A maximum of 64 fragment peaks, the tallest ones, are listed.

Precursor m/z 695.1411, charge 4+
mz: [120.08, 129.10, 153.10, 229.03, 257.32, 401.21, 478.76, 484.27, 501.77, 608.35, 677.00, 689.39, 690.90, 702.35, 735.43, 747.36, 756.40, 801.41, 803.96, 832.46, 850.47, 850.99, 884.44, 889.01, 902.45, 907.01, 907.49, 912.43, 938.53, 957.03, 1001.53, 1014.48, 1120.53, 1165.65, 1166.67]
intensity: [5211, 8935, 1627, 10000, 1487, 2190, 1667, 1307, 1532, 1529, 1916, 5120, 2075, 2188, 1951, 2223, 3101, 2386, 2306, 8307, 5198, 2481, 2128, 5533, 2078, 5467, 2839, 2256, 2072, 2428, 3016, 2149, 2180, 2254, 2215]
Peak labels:
1165.65,y11
803.96,y16(2+)
832.46,y17(2+)
889.01,y18(2+)
735.43,y22(3+)
702.35,b6
801.41,b7
401.21,b7(2+)
902.45,b8
1001.53,b9
129.10,y1-18
884.44,b8-18
690.90,prec-17(4+)
Suggested sequence: KSKDDQVTVIGAGVTLHEALAAAELLK
Match confidence: good
Formula: C122H209N33O40
Explained intensity: 41%
Bond coverage: 8 of 26
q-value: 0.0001
From protein: Transketolase (TKT, P29401)

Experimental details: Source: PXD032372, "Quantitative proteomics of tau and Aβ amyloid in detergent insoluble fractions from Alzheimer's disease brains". The analysed material came from Homo sapiens. Conditions of this sample: material: frontal cortex; clinical group: Alzheimer's disease. Protease: Lys-N. Which instrument and fragmentation? Orbitrap Eclipse and HCD.